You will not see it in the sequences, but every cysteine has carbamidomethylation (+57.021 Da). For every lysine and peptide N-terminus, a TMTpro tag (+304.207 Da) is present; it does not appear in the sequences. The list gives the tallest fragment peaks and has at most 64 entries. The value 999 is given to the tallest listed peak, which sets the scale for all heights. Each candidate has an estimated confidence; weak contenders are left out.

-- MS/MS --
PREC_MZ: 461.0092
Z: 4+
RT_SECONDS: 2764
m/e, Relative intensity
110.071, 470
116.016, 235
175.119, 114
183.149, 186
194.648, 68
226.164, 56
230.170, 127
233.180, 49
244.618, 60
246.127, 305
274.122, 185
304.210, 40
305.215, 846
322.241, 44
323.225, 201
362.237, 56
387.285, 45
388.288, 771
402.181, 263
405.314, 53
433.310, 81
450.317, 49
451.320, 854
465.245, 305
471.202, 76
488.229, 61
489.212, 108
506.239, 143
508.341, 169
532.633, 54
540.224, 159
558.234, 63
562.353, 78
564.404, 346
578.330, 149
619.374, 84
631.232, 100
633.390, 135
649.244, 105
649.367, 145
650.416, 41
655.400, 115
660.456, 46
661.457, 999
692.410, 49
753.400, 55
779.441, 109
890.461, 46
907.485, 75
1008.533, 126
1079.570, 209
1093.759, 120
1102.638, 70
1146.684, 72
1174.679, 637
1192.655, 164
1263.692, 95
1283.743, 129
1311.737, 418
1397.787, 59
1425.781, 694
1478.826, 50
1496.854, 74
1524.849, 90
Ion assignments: 175.119 y1, 655.400 y5, 907.485 y7, 1008.533 y8, 1079.570 y9, 1192.655 y10, 1263.692 y11, 465.245 b1, 578.330 b2, 649.367 b3, 753.400 y6-17, 890.461 y7-17, 110.071 Imm-H, 305.215 tag ion
First choice: CLALATHDNPLRR
Certainty: high
Next best: none
Mods: only the fixed ones
Precursor mass error: +0.8 ppm
Bond coverage: 8 of 12

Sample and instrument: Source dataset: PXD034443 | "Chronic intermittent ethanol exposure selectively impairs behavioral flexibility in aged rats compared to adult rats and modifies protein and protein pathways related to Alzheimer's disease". Organism of origin: Rattus norvegicus. Sample conditions: material: hippocampus; time: young adult (8 weeks old at start); tmt mix: ethanol gavage and water gavage rats; fraction: 10. The digesting enzyme was trypsin. The instrument was Q Exactive HF.